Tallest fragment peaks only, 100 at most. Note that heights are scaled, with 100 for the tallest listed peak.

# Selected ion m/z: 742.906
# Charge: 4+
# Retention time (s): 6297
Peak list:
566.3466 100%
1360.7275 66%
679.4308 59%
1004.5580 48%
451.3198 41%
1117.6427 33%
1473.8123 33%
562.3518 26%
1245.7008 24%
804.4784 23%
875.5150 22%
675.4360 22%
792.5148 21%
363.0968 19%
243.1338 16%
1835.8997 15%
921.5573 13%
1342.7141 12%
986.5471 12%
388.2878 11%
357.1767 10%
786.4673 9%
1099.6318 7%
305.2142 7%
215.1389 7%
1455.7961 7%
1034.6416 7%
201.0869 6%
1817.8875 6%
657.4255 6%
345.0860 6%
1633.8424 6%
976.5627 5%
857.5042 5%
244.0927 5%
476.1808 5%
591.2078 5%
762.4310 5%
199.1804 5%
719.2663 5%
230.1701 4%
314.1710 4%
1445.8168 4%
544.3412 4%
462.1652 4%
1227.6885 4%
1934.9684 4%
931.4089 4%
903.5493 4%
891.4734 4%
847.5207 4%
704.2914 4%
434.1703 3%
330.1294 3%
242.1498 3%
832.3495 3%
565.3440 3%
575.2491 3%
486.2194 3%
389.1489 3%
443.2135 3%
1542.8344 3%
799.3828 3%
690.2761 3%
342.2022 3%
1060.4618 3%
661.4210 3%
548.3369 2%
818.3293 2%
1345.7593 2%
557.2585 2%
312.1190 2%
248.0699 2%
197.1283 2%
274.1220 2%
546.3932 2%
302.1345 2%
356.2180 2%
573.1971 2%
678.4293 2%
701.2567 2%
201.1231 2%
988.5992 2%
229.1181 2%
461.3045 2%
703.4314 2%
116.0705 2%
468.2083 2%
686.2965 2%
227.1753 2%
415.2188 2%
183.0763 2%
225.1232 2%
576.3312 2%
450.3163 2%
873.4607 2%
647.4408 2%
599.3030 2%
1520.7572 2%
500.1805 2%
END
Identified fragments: 451.32 (y1 +K[TMTpro]); 566.35 (y2 +D); 679.43 (y3 +L); 792.51 (y4 +L); 921.56 (y5 +E); 1034.64 (y6 +L); 562.35 (b2 +EK[TMTpro]); 675.44 (b3 +I); 804.48 (b4 +E); 875.52 (b5 +A); 1004.56 (b6 +E); 1117.64 (b7 +L); 1245.70 (b8 +Q); 1360.73 (b9 +D); 1473.81 (b10 +I); 1633.84 (b11 +C[Carbamidomethyl]); 1835.90 (b13 +SD); 1934.97 (b14 +V); 548.34 (y2-H2O); 661.42 (y3-H2O); 903.55 (y5-H2O); 544.34 (b2-H2O); 657.43 (b3-H2O); 786.47 (b4-H2O); 857.50 (b5-H2O); 986.55 (b6-H2O); 1099.63 (b7-H2O); 1227.69 (b8-H2O); 1342.71 (b9-H2O); 1455.80 (b10-H2O); 1817.89 (b13-H2O); 647.44 (a3); 847.52 (a5); 976.56 (a6); 1445.82 (a10); 183.08 (int EA-H2O); 199.18 (int LL-CO); 201.09 (int EA); 201.12 (int DI-CO); 215.14 (int IE-CO); 225.12 (int IE-H2O); 227.18 (int LL); 229.12 (int DI); 242.15 (int LQ); 243.13 (int IE); 244.09 (int QD); 248.07 (int C[Carbamidomethyl]S); 274.12 (int IC[Carbamidomethyl]); 302.13 (int SDV); 312.12 (int EAE-H2O); 314.17 (int IEA); 330.13 (int EAE); 342.20 (int VLE); 345.09 (int C[Carbamidomethyl]SD-H2O); 356.22 (int LEL); 357.18 (int LQD); 363.10 (int C[Carbamidomethyl]SD); 389.15 (int DIC[Carbamidomethyl]); 415.22 (int SDVL); 443.21 (int IEAE); 462.17 (int C[Carbamidomethyl]SDV); 476.18 (int DIC[Carbamidomethyl]S); 486.22 (int ELQD); 546.39 (int K[TMTpro]I); 305.21 (tag ion)
Possible identities:
1. EK[TMTpro]IEAELQDIC[Carbamidomethyl]SDVLELLDK[TMTpro] (0.99)
Modifications: a TMTpro tag on K2, carbamidomethylation on C11 and a TMTpro tag on K20 | Theoretical neutral mass: 2967.5972 Da | Species: Rattus norvegicus

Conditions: The sample originates from Rattus norvegicus. The sample: material: hippocampus; time: young adult (8 weeks old at start); tmt mix: ethanol gavage and water gavage rats; fraction: 18. The protein sample was treated with trypsin for digestion. For these measurements the instrument was Q Exactive HF.